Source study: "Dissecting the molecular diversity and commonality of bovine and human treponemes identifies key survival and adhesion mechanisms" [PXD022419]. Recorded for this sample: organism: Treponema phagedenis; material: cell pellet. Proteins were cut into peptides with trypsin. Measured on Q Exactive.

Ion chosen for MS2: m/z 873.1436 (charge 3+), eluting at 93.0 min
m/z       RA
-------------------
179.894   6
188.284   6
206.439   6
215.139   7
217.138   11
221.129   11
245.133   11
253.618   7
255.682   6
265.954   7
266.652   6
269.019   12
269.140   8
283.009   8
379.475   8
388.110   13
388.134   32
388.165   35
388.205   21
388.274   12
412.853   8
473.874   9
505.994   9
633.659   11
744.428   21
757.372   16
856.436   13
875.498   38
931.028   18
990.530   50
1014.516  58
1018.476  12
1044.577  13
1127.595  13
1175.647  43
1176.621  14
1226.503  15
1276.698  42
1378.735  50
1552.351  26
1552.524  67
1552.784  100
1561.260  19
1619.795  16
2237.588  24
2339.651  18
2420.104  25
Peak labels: 1014.52: b10, 990.53: y8, 1175.65: y10, 1276.70: y11, 875.50: y7, 931.03: y17 2+, 757.37: b7, 1127.60: b11, 856.44: b8
Sequence: LDDGDKLVSAILTTGKDEIMLITR
Conf.: 0.90
Chemical formula: C113H197N29O39S
Monoisotopic mass: 2616.4044 Da
Explained intensity: 30%
From protein: DNA gyrase subunit A (gyrA, A0A0B7GWI4)
Location: 647-670